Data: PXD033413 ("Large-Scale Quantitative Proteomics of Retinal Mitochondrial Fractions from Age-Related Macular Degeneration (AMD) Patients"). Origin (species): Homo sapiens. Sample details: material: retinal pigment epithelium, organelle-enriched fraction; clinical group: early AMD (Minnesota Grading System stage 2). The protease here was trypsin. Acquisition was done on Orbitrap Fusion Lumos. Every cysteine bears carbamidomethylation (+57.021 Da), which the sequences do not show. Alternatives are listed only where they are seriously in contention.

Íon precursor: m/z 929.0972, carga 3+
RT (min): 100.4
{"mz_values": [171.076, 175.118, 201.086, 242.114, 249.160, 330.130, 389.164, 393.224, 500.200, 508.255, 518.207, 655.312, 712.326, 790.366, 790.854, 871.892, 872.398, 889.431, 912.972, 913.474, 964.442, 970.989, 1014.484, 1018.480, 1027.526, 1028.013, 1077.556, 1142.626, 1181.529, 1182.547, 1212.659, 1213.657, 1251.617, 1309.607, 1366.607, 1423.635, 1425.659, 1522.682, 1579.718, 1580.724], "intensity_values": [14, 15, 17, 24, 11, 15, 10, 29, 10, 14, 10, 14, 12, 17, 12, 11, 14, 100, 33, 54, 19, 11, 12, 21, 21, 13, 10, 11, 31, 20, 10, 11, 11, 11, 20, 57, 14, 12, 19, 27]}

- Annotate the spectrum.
  175.12  y(1)
393.22  y(3)
508.26  y(4)
655.31  y(5)
889.43  y(7)
1018.48  y(8)
1181.53  y(9)
1309.61  y(10)
1366.61  y(11)
1423.64  y(12)
712.33  y(12)^2
1522.68  y(13)
1579.72  y(14)
790.37  y(14)^2
871.89  y(15)^2
964.44  y(17)^2
389.16  b(4)
518.21  b(5)
872.40  y(7)-17
171.08  b(2)-18
242.11  b(3)-18
500.20  b(5)-18
201.09  AE internal
330.13  AEE internal
1580.72  y(14) isotope

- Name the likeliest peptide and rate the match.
  - STAEELQVANYGVGGQYEPHFDFAR	99%

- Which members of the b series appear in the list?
  b4 and b5.

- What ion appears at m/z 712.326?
  The identity of the m/z 712.326 peak is y(12)^2: the last 12 residues (GGQYEPHFDFAR), charge 2+.

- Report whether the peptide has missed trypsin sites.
  No.